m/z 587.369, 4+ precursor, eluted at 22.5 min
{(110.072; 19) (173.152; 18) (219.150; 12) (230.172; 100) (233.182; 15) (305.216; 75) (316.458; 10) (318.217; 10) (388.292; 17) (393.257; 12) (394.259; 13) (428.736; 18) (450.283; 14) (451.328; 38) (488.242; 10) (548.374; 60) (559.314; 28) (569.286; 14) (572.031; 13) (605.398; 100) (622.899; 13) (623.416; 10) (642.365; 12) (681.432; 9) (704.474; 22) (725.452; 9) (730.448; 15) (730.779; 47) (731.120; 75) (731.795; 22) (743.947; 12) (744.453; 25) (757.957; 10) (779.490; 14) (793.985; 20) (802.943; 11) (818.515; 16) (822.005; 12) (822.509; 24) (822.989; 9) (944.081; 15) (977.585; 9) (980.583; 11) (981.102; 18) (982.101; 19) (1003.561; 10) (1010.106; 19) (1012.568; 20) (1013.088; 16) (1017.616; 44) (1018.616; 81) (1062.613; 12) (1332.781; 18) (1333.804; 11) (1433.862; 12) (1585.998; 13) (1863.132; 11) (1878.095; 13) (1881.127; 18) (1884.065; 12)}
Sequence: (tmtpro)-K(tmtpro)TEK(tmtpro)ENVGPK(tmtpro)
Reliability: 99%
Could also be: none in contention
Mods: a TMTpro tag on the N-terminus, a TMTpro tag on K1, a TMTpro tag on K4 and a TMTpro tag on K10
Formula: C80[13C]28H184N18[15N]8O29
Share of listed intensity explained: 25%
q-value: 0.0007
Protein: Ras-related GTP-binding protein B (Rragb, Q6NTA4)
Protein's organism: Mus musculus
Precursor neutral mass: 2345.447 Da
Order not fixed by the main ion series: K1-E5
Peaks accounted for: y3+ at 605.40; cleaved tag at 305.22; y2+ at 548.37; y1+ at 451.33; y4+ at 704.47; y5+ at 818.52; b9-H2O+ at 1878.10; b6++ at 822.01; y7-H2O++ at 681.43

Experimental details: The sample derives from Mus musculus. Experimental condition: material: medial prefrontal cortex. The protease used was trypsin. Which instrument? Orbitrap Fusion Lumos.